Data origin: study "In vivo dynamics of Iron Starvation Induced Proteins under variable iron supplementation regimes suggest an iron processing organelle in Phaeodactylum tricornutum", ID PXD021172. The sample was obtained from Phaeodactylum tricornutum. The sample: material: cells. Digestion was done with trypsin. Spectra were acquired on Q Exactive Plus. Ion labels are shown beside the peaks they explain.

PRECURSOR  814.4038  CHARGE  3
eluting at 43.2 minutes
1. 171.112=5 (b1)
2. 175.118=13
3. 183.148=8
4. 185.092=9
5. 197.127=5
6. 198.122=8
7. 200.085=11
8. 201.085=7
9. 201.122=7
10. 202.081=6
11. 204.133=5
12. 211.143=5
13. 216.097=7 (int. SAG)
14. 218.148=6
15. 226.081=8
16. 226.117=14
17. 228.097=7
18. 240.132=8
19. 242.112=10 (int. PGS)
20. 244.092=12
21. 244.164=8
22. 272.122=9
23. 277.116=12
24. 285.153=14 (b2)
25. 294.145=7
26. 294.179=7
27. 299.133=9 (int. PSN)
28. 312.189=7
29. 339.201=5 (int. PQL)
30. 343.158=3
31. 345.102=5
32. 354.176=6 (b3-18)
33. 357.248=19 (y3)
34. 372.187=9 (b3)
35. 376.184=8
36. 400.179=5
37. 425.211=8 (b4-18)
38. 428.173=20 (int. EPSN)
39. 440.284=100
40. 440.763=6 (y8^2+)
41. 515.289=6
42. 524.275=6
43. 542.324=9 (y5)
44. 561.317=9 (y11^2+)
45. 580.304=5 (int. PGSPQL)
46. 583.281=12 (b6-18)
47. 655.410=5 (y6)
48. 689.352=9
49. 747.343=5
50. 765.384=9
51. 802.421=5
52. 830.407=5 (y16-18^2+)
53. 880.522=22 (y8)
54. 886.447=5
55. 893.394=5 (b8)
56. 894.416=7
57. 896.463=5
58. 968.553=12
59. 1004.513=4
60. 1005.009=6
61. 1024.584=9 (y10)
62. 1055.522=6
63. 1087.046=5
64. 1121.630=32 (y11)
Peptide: (cam)-LNSAGTYEPSNEPGSPQLGQPLK
Posterior probability: 40%
Also possible: something else, probability 60%
Observed mass: 2440.190 Da